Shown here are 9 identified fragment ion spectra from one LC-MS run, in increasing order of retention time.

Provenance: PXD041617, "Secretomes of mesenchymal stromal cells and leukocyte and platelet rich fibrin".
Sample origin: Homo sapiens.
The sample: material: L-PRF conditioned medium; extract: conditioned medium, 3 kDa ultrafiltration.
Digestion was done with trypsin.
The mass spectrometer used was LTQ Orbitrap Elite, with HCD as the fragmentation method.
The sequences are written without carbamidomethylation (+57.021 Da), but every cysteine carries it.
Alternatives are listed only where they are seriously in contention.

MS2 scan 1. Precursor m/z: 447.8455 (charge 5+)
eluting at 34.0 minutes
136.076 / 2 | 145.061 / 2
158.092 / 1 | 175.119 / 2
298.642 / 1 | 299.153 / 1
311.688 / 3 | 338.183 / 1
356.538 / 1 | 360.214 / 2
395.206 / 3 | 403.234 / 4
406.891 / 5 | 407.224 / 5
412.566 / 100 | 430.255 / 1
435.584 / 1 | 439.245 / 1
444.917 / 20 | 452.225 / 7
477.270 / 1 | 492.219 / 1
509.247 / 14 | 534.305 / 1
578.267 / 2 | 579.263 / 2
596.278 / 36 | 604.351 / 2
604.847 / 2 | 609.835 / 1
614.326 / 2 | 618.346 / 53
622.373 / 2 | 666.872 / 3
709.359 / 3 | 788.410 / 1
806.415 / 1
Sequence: KREEAPSLRPAPPPISGGGYR
Confidence in the match: confident, 99%
Also possible: n/a
Formula: C98H159N31O29 | Monoisotopic mass: 2234.1920 Da | Mass error: -0.4 ppm | Matched intensity: 90% | Species: Homo sapiens
Peak assignments: 136.076 is imm. Y, 145.061 is int SG, 158.092 is y1-NH3, 175.119 is y1, 298.642 is y6²⁺, 299.153 is b5-NH3²⁺, 338.183 is y2, 356.538 is b9³⁺, 395.206 is y3, 412.566 is b11³⁺, 444.917 is b12³⁺, 452.225 is y4, 477.270 is b13³⁺, 492.219 is y5-NH3, 509.247 is y5, 534.305 is b9²⁺, 578.267 is y6-H2O, 596.278 is y6, 609.835 is b11-NH3²⁺, 614.326 is b5, 618.346 is b11²⁺, 666.872 is b12²⁺, 709.359 is y7, 788.410 is y8-H2O, 806.415 is y8

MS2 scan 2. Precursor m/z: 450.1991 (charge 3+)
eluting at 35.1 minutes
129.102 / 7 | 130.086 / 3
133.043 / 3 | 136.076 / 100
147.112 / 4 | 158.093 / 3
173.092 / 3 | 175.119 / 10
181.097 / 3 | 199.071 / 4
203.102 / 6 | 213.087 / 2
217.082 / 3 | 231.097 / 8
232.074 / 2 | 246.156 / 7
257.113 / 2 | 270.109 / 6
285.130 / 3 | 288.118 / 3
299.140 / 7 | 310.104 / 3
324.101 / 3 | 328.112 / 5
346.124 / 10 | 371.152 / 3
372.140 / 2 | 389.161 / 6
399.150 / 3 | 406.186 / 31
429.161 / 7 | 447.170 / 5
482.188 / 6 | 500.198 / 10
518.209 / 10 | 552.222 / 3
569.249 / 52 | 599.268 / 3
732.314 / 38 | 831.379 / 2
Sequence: TEDTAVYYCAR
Confidence in the match: confident, 99%
Also possible: n/a
Formula: C57H85N15O21S | Monoisotopic mass: 1347.5765 Da | Mass error: -0.8 ppm | Matched intensity: 89% | Species: Homo sapiens
Peak assignments: 133.043 is imm. C(cam), 136.076 is imm. Y, 158.093 is y1-NH3, 173.092 is int TA, 175.119 is y1, 199.071 is int DT-H2O, 203.102 is a2, 213.087 is b2-H2O, 217.082 is int DT, 231.097 is b2, 232.074 is int CA, 246.156 is y2, 270.109 is int DTA-H2O, 285.130 is y4²⁺, 288.118 is int DTA, 324.101 is int YC, 328.112 is b3-H2O, 346.124 is b3, 389.161 is y3-NH3, 406.186 is y3, 429.161 is b4-H2O, 447.170 is b4, 500.198 is b5-H2O, 518.209 is b5, 552.222 is y4-NH3, 569.249 is y4, 599.268 is b6-H2O, 732.314 is y5, 831.379 is y6

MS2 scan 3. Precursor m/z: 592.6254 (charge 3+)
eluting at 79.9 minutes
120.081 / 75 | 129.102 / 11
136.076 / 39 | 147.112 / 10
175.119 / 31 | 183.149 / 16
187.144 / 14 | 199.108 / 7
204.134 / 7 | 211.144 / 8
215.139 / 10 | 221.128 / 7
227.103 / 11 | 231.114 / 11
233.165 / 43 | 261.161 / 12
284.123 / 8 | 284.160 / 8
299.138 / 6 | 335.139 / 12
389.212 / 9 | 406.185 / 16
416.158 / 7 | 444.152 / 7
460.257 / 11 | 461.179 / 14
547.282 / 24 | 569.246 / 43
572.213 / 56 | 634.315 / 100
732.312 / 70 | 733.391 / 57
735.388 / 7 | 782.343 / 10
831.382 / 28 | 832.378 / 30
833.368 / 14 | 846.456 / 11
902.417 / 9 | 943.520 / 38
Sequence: LSSVTAVDTAVYYCAR
Confidence in the match: probable, 90%
Also possible: n/a
Formula: C77H122N20O26S | Monoisotopic mass: 1774.8560 Da | Mass error: -0.9 ppm | Matched intensity: 26% | Species: Homo sapiens
Peak assignments: 136.076 is imm. Y, 175.119 is y1, 406.185 is y3, 569.246 is y4, 732.312 is y5, 831.382 is y6, 902.417 is y7
Probable co-eluting peptide: FLPEGCQPLVSSAVDR, charge 3, m/z 592.30; its peaks: 261.161 is b2, 389.212 is y3, 547.282 is y5, 634.315 is y6, 943.520 is y9

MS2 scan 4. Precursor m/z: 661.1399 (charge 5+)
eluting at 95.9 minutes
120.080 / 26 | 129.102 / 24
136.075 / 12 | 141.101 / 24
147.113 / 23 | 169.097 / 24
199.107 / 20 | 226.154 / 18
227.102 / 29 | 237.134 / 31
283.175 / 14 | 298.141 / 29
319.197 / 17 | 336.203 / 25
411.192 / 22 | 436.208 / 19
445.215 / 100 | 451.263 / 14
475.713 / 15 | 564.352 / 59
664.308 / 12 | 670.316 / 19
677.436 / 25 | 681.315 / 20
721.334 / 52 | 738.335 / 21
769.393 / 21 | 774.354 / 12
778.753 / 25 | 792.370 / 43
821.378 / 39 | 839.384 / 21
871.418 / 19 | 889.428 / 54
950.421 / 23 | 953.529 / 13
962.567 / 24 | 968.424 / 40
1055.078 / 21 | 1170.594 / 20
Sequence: VHVSEEGTEPEAMLQVLGPKPALPAGTEDTAK
Confidence in the match: probable, 90%
Also possible: n/a
Formula: C143H233N37O50S | Monoisotopic mass: 3300.6548 Da | Mass error: +2.5 ppm | Matched intensity: 81% | Species: Homo sapiens
Peak assignments: 129.102 is y1-H2O, 141.101 is int PA-CO, 147.113 is y1, 169.097 is int PA, 199.107 is int EP-CO, 226.154 is int PK, 227.102 is int EP, 237.134 is b2, 283.175 is int GPK, 298.141 is int PEA, 319.197 is y3, 336.203 is b3, 411.192 is b8-H2O²⁺, 436.208 is y9-H2O²⁺, 445.215 is y9²⁺, 475.713 is b9-H2O²⁺, 664.308 is y6, 670.316 is int PEAMLQ, 681.315 is b6, 721.334 is y7, 738.335 is b7, 774.354 is y8-H2O, 778.753 is y23³⁺, 792.370 is y8, 821.378 is b8-H2O, 839.384 is b8, 871.418 is y9-H2O, 889.428 is y9, 950.421 is b9-H2O, 953.529 is y19²⁺, 968.424 is b9, 1170.594 is y12

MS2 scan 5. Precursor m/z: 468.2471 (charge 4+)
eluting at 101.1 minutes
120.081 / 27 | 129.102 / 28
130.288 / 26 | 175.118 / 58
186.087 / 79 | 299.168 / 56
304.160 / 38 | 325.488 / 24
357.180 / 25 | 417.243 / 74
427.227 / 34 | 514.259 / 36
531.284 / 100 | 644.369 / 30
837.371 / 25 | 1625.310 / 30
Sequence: ANLQIDQINTDLNLER
Confidence in the match: confident, 99%
Also possible: n/a
Formula: C78H132N24O29 | Monoisotopic mass: 1868.9592 Da | Mass error: +0.0 ppm | Matched intensity: 73% | Species: Homo sapiens
Peak assignments: 175.118 is y1, 186.087 is b2, 299.168 is b3, 304.160 is y2, 417.243 is y3, 427.227 is b4, 514.259 is y4-NH3, 531.284 is y4, 644.369 is y5

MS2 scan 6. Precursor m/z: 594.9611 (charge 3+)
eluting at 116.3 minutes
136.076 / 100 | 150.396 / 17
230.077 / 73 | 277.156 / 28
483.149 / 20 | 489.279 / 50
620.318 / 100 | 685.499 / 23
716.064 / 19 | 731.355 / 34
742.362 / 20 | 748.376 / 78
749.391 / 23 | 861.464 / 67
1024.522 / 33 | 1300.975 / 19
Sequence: DNSKNSLYLQMNSLR
Confidence in the match: probable, 90%
Also possible: n/a
Formula: C74H123N23O26S | Monoisotopic mass: 1781.8730 Da | Mass error: -6.5 ppm | Matched intensity: 80%
Peak assignments: 136.076 is imm. Y, 230.077 is b2, 277.156 is int LY, 489.279 is y4, 620.318 is y5, 731.355 is y6-NH3, 748.376 is y6, 861.464 is y7, 1024.522 is y8

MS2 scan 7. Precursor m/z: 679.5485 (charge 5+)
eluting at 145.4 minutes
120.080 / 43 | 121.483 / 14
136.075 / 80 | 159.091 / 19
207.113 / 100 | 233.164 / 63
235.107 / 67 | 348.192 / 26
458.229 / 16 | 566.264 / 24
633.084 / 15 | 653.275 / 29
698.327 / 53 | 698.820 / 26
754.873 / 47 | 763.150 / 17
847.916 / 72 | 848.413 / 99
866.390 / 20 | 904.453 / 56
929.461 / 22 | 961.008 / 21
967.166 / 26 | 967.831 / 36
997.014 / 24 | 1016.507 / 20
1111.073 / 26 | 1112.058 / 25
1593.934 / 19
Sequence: AYIFIDEAHITQALIWLSQRQKDNGCFR
Confidence in the match: probable, 90%
Also possible: n/a
Formula: C153H233N43O43S | Monoisotopic mass: 3392.7088 Da | Mass error: -0.8 ppm | Matched intensity: 71% | Species: Homo sapiens
Peak assignments: 120.080 is imm. F, 136.075 is imm. Y, 159.091 is imm. W, 207.113 is a2, 235.107 is b2, 348.192 is b3, 653.275 is y5, 698.327 is y11²⁺, 754.873 is y12²⁺, 847.916 is y13²⁺, 848.413 is y13²⁺ isotope, 904.453 is y14²⁺, 929.461 is y23³⁺, 961.008 is y15²⁺, 967.166 is y24³⁺, 1111.073 is y18²⁺

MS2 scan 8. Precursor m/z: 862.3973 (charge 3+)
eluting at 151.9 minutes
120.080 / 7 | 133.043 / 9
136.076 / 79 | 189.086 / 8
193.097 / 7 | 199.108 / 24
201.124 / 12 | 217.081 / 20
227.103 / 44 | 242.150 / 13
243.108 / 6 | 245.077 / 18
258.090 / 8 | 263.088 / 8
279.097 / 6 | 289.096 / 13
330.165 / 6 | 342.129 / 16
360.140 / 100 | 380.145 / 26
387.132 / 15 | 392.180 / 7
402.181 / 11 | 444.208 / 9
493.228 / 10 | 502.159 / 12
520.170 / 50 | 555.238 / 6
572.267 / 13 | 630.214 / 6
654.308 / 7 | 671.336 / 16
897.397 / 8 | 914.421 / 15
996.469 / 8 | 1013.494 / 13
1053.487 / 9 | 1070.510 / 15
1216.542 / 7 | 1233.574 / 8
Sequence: SELNQVDQVGYVTYDILQCPED
Confidence in the match: confident, 99%
Also possible: n/a
Formula: C111H169N27O42S | Monoisotopic mass: 2584.1639 Da | Mass error: +2.4 ppm | Matched intensity: 98% | Species: Homo sapiens
Peak assignments: 133.043 is imm. C(cam), 136.076 is imm. Y, 189.086 is a2, 199.108 is int PE-CO, 201.124 is int VT, 217.081 is b2, 227.103 is int PE, 242.150 is int LQ, 243.108 is int NQ, 245.077 is y2-H2O, 258.090 is int CP, 263.088 is y2, 279.097 is int YD, 289.096 is int QC, 330.165 is b3, 342.129 is y3-H2O, 360.140 is y3, 380.145 is int TYD, 387.132 is int CPE, 392.180 is int YDI, 402.181 is int LQC, 444.208 is b4, 493.228 is int TYDI, 502.159 is y4-H2O, 520.170 is y4, 555.238 is b5-NH3, 572.267 is b5, 630.214 is y5-H2O, 654.308 is b6-NH3, 671.336 is b6, 897.397 is b8-NH3, 914.421 is b8, 996.469 is b9-NH3, 1013.494 is b9, 1053.487 is b10-NH3, 1070.510 is b10, 1216.542 is b11-NH3, 1233.574 is b11

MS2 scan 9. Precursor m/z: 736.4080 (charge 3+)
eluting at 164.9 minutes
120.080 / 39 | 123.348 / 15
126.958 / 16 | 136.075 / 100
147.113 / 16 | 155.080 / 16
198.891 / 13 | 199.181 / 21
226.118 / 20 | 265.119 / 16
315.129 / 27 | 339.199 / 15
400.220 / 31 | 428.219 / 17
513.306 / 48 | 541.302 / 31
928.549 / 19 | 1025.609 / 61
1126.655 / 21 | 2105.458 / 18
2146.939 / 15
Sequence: AGADIIITYYTPQLLQWLK
Confidence in the match: probable, 90%
Also possible: n/a
Formula: C106H163N23O28 | Monoisotopic mass: 2206.2038 Da | Mass error: -0.7 ppm | Matched intensity: 74% | Species: Homo sapiens
Peak assignments: 136.075 is imm. Y, 147.113 is y1, 226.118 is int PQ, 265.119 is int TY, 315.129 is b4, 339.199 is int PQL, 400.220 is a5, 428.219 is b5, 513.306 is y8²⁺, 541.302 is b6, 928.549 is y7, 1025.609 is y8, 1126.655 is y9